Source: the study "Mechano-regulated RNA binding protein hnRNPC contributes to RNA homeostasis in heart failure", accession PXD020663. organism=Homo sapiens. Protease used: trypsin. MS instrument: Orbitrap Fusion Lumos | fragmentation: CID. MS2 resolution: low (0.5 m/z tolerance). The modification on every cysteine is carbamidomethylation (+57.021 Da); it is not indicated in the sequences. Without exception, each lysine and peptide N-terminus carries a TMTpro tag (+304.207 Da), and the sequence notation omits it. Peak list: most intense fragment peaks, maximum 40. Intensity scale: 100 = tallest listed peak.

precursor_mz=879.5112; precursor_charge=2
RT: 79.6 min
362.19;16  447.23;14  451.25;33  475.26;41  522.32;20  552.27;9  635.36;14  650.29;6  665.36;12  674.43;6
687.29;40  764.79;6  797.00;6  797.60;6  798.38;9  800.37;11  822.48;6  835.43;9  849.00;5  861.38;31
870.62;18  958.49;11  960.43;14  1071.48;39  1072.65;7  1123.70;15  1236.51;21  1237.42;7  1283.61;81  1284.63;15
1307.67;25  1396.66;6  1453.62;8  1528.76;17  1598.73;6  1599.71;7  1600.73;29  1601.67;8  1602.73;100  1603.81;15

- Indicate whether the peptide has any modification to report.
  No modification to report.

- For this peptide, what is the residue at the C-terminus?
  Lysine [K].

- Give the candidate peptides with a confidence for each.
  GLPDLCYLAK
Probability: 99%

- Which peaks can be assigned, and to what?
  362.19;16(b1)  447.23;14(a2)  451.25;33(y1)  475.26;41(b2)  522.32;20(y2)  552.27;9(?)  635.36;14(y3)  650.29;6(?)  665.36;12(?)  674.43;6(?)
687.29;40(b4)  764.79;6(?)  797.00;6(?)  797.60;6(?)  798.38;9(y4)  800.37;11(b5)  822.48;6(?)  835.43;9(?)  849.00;5(?)  861.38;31(?)
870.62;18(precursor-H2O^2)  958.49;11(y5)  960.43;14(b6)  1071.48;39(y6)  1072.65;7(y6 M+1)  1123.70;15(b7)  1236.51;21(b8)  1237.42;7(b8 M+1)  1283.61;81(y8)  1284.63;15(y8 M+1)
1307.67;25(b9)  1396.66;6(y9)  1453.62;8(?)  1528.76;17(?)  1598.73;6(?)  1599.71;7(?)  1600.73;29(?)  1601.67;8(?)  1602.73;100(?)  1603.81;15(?)

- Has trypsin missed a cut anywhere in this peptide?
  Missed sites: 0.

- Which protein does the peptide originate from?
  Titin (TTN, Q8WZ42), residues 20913 to 20922.

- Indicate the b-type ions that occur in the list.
  b1, b2, b4, b5, b6, b7, b8 and b9.

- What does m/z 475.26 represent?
  The peak at m/z 475.26 is assigned to b2, which represents the first 2 residues (GL), charge 1+.